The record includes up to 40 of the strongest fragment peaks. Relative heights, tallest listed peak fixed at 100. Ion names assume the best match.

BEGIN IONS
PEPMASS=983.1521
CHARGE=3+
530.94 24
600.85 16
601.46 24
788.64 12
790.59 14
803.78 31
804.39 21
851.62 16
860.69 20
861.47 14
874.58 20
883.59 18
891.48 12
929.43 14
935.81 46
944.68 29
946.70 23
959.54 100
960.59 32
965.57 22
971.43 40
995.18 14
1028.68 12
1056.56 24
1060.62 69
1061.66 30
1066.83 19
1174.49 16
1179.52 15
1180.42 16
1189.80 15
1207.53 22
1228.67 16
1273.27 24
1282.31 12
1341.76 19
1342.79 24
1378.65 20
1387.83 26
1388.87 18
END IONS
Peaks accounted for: 530.94: y9++, 601.46: y5, 803.78: y14++, 851.62: b17++ or y15-H2O++, 860.69: y15++, 935.81: b18-H2O++, 944.68: b18++, 946.70: y17++, 959.54: y8, 960.59: y8 iso1, 995.18: b19++, 1056.56: b10, 1060.62: y9, 1061.66: y9 iso1, 1228.67: b12, 1341.76: b13
Hits: {"SGQISVNELQTALSN[Deamidated]GTWTPFNPETVR": "fair, 80%"}
Precursor neutral mass: 2946.434 Da

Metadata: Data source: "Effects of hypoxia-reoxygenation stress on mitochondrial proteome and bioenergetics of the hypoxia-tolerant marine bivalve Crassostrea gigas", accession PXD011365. Sample from Magallana gigas. Proteolysis was carried out with trypsin. Fragment m/z values are accurate only to about 0.5.